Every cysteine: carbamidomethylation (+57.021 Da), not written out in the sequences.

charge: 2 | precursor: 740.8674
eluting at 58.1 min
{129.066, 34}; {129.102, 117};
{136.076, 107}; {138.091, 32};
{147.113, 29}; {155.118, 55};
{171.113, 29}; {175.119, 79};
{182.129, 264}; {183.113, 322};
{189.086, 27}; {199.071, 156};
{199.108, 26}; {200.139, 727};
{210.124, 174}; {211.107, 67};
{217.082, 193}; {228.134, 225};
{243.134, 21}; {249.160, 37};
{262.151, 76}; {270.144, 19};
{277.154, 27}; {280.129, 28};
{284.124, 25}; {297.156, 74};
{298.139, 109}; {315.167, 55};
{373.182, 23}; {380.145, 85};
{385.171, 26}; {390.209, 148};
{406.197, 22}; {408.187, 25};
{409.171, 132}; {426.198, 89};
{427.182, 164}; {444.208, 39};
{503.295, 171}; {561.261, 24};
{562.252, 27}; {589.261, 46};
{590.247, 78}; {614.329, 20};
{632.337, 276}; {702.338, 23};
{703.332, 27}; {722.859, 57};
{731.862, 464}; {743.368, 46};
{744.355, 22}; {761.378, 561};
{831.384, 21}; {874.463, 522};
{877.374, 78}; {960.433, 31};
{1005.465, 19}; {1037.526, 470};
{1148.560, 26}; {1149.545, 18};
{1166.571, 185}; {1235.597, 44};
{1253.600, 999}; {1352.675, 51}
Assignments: y1 +R 175.12 | y2 +S 262.15 | y3 +Q 390.21 | y4 +I 503.30 | y5 +E 632.34 | y6 +E 761.38 | y7 +L 874.46 | y8 +Y 1037.53 | y9 +E 1166.57 | y10 +S 1253.60 | y11 +V 1352.68 | b2 +QV 228.13 | b3 +S 315.17 | b4 +E 444.21 | y3-NH3 373.18 | y5-H2O 614.33 | y6-H2O 743.37 | y6-NH3 744.36 | y9-H2O 1148.56 | y9-NH3 1149.55 | y10-H2O 1235.60 | b2-H2O 210.12 | b2-NH3 211.11 | b3-H2O 297.16 | b3-NH3 298.14 | b4-H2O 426.20 | b4-NH3 427.18 | b5-H2O 589.26 | b5-NH3 590.25 | b6-NH3 703.33 | b7-H2O 831.38 | b8-H2O 960.43 | a2 200.14 | p-H2O^2 731.86 | internal-SE-CO 189.09 | internal-SE-H2O 199.07 | internal-SE 217.08 | internal-LE 243.13 | internal-YL-CO 249.16 | internal-YL 277.15 | internal-SEY 380.15 | internal-EYL 406.20 | Y immonium 136.08
Sequence: QVSEYLEEIQSR (confidence 99%)
Mods: none; Theoretical neutral mass: 1479.7205 Da; Source protein: Apolipoprotein Ea (apoea, A0A8C4E134); Location: 162-173; Organism: Dicentrarchus labrax; Order taken from the database: none
Probable co-eluting peptide: TPADVTTLSVEVKPEADCTGK (3+), giving y1 147.11 | b2 199.11 | b3 270.14 | b4 385.17 | y8 877.37 | y9 1005.47

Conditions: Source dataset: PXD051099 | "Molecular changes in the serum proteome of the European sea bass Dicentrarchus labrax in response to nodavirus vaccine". The sample was sourced from Dicentrarchus labrax. The sample: material: blood serum. Peptides were produced with trypsin as the protease. MS/MS acquired on Orbitrap Exploris 480.